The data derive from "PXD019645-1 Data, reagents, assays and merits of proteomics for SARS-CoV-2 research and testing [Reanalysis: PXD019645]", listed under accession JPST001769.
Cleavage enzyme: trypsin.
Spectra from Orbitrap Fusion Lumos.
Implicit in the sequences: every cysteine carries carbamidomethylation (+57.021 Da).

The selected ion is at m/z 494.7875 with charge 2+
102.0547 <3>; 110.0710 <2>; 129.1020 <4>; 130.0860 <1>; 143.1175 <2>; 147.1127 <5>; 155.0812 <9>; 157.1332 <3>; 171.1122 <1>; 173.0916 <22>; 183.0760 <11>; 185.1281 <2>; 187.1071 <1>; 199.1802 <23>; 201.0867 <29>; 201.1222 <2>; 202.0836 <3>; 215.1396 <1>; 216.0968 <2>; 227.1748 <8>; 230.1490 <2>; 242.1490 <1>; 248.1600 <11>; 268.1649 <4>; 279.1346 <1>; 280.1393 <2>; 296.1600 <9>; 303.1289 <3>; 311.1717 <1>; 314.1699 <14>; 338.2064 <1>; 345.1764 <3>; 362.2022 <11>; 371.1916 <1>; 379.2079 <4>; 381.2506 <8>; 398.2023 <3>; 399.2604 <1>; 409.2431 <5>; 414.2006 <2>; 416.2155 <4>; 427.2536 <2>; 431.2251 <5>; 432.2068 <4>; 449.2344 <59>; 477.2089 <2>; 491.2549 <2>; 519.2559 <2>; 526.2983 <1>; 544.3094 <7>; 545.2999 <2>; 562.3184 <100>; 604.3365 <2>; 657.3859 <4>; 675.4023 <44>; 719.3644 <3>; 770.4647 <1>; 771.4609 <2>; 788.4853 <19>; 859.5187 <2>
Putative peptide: EALIISNTK (0.99)
Modified residues: none | Molecular formula: C43H77N11O15 | Calculated mass: 987.5601 Da | Precursor error: +0.4 ppm | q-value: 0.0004 | Precursor neutral mass: 987.560 Da | Residues whose order the peaks leave open: none
Matched peaks:
mz,ion
562.3184,y5+
449.2344,y4+
675.4023,y6+
201.0867,b2+
199.1802,internal LI-CO
173.0916,a2+
788.4853,y7+
314.1699,b3+
183.0760,b2-H2O+
248.1600,y2+
362.2022,y3+
296.1600,b3-H2O+
227.1748,internal LI
544.3094,y5-H2O+
431.2251,y4-H2O+
409.2431,b4-H2O+
147.1127,y1+
416.2155,internal ISNT
432.2068,y4-NH3+
657.3859,y6-H2O+
129.1020,y1-H2O+
345.1764,y3-NH3+
303.1289,internal SNT
202.0836,internal SN
157.1332,internal AL-CO
102.0547,a1+
230.1490,y2-H2O+
216.0968,internal NT
185.1281,internal AL
427.2536,b4+
859.5187,y8+
201.1222,internal IS
771.4609,y7-NH3+
130.0860,y1-NH3+
399.2604,a4+
338.2064,y6++